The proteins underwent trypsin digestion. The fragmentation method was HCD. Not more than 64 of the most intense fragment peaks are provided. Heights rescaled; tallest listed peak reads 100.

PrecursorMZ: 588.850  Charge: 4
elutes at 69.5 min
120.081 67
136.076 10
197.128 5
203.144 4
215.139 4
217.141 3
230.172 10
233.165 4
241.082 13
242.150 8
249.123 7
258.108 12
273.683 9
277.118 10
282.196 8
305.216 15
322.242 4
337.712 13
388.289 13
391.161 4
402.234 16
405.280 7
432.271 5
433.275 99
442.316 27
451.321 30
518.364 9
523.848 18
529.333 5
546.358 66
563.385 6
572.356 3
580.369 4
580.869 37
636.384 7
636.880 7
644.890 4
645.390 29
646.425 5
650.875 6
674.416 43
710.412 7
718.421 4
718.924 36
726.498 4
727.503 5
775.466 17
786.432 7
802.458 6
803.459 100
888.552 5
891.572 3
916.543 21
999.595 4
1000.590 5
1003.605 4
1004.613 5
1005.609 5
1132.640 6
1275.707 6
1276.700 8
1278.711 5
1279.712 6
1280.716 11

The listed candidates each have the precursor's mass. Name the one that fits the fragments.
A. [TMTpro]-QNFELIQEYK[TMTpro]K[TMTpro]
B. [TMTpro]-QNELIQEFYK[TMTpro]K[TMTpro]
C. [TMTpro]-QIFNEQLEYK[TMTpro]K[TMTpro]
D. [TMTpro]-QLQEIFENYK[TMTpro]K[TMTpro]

Choose D, [TMTpro]-QLQEIFENYK[TMTpro]K[TMTpro].

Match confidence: firm, 99%
Annotated peaks:
immonium F 120.08
immonium Y 136.08
internal LQ 242.15
internal FE-CO 249.12
internal QE 258.11
internal FE 277.12
intact tag 305.22
internal FEN 391.16
a1 405.28
b1 433.28
y2²⁺ 442.32
y1 451.32
a2 518.36
y3²⁺ 523.85
b2-NH3 529.33
b2 546.36
y4-NH3²⁺ 572.36
y4²⁺ 580.87
y5-H2O²⁺ 636.38
y5-NH3²⁺ 636.88
y5²⁺ 645.39
a3 646.43
b3 674.42
y6-NH3²⁺ 710.41
y6²⁺ 718.92
y7²⁺ 775.47
b4-NH3 786.43
b4 803.46
a5 888.55
b5 916.54